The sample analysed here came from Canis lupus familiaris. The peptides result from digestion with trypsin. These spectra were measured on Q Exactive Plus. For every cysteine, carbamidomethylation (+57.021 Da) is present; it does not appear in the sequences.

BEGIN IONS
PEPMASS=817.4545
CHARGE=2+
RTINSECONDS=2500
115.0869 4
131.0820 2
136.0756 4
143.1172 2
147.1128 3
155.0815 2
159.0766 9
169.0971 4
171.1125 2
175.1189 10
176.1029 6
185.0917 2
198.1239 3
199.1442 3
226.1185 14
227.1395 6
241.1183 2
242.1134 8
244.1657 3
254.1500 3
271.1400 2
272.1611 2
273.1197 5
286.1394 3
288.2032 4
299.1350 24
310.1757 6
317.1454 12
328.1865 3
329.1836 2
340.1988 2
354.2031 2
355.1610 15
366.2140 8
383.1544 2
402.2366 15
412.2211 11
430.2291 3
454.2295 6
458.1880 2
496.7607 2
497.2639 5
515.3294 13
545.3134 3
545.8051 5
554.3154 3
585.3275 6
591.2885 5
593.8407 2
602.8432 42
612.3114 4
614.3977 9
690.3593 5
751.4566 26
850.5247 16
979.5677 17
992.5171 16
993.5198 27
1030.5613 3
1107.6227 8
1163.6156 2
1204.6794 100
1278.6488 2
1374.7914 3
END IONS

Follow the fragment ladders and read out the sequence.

Taking the precursor at m/z 817.4545 with its charge of 2+, we get a neutral mass of 1632.894 Da.

y fragments, read from the C-terminus, starting with one water and one proton (19.018):
y1 175.1189: +156.1011 = R
y2 288.2032: +113.0843 = L/I
y4 515.3294: +227.1262 = possibly A + R, or L/I + N, or Q + V (order not shown)
y5 614.3977: +99.0683 = V
y6 751.4566: +137.0589 = H
y7 850.5247: +99.0681 = V
y8 979.5677: +129.0430 = E
y9 1107.6227: +128.0550 = Q
y10 1204.6794: +97.0567 = P
y12 1374.7914: +170.1120 = possibly A + V, or G + L/I (order not shown)
Remainder from the last y ion to MH+: 259.11 = possibly C(+57.02) + V, or M + Q (order not shown)

The b series goes from the N-terminus, and its starting value is a proton (1.007):
b2 159.0766: +158.0693 = possibly A + S, or G + T (order not shown)
b4 317.1454: +158.0688 = possibly A + S, or G + T (order not shown)
b5 430.2291: +113.0837 = L/I

From b 159.0766, y 1374.7914 and the neutral mass: 101.04 = T
From b 317.1454, y 1374.7914 and the neutral mass: 57.03 = G

What the steps support is (158.0693 Da)TGLPQEVHV(227.1262 Da)LR; they leave the rest open. I and L are not distinguished.

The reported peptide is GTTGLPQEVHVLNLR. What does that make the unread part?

158.0693: GT, 158.069 by calculation
227.1262: LN, 227.127 by calculation
Peptide mass: 1632.895 Da (calculated).

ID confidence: very high
Explained peaks: 175.1189 -> y1 | 288.2032 -> y2 | 515.3294 -> y4 | 614.3977 -> y5 | 751.4566 -> y6 | 850.5247 -> y7 | 979.5677 -> y8 | 1107.6227 -> y9 | 554.3154 -> y9(2+) | 1204.6794 -> y10 | 602.8432 -> y10(2+) | 1374.7914 -> y12 | 159.0766 -> b2 | 317.1454 -> b4 | 430.2291 -> b5 | 545.3134 -> y9-H2O(2+) | 545.8051 -> y9-NH3(2+) | 593.8407 -> y10-H2O(2+) | 242.1134 -> b3-H2O | 299.1350 -> b4-H2O | 412.2211 -> b5-H2O | 131.0820 -> a2 | 402.2366 -> a5 | 143.1172 -> int(GL-CO) | 171.1125 -> int(GL) | 198.1239 -> int(PQ-CO) | 226.1185 -> int(PQ) | 254.1500 -> int(TGL-H2O) | 272.1611 -> int(TGL) | 355.1610 -> int(PQE) | 454.2295 -> int(PQEV) | 591.2885 -> int(PQEVH) | 690.3593 -> int(PQEVHV)